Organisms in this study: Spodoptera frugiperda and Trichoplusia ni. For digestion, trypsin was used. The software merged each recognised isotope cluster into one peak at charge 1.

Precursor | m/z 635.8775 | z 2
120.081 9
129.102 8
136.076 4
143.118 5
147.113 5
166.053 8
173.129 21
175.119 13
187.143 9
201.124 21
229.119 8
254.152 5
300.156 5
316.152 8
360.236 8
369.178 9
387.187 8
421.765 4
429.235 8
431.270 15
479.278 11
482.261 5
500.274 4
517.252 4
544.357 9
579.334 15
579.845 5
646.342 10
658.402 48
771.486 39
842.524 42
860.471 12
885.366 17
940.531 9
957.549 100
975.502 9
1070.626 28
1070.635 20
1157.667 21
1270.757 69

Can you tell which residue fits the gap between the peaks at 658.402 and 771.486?
Between the peaks lies a gap of 113.084, matching leucine or isoleucine (L/I), for which the residue mass is 113.084.

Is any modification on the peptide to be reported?
No modifications to list.

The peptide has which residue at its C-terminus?
Arginine, i.e. R.

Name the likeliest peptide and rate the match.
LSIDALNLAGKR - 99%

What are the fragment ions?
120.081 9 n/a
129.102 8 n/a
136.076 4 n/a
143.118 5 n/a
147.113 5 n/a
166.053 8 n/a
173.129 21 a2
175.119 13 y1
187.143 9 n/a
201.124 21 b2
229.119 8 ID internal
254.152 5 n/a
300.156 5 IDA internal
316.152 8 SID internal
360.236 8 y3
369.178 9 n/a
387.187 8 SIDA internal
421.765 4 y8(2+)
429.235 8 b4
431.270 15 y4
479.278 11 y9(2+)
482.261 5 b5-18
500.274 4 b5
517.252 4 n/a
544.357 9 y5
579.334 15 y11(2+)
579.845 5 n/a
646.342 10 n/a
658.402 48 y6
771.486 39 y7
842.524 42 y8
860.471 12 n/a
885.366 17 n/a
940.531 9 y9-17
957.549 100 y9
975.502 9 n/a
1070.626 28 n/a
1070.635 20 y10
1157.667 21 y11
1270.757 69 parent

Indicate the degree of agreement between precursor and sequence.
The m/z should be 635.8775 in theory, so the error is 0.0 ppm.

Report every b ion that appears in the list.
b2, b4 and b5.

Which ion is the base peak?
m/z 957.549, ion y9, the last 9 residues (DALNLAGKR), charge 1+.

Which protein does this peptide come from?
Phosphoglycerate kinase (LOC118262502, A0A0K2CTV7, Spodoptera frugiperda), residues 6 to 17; the same sequence is also encoded elsewhere (other genes: 1).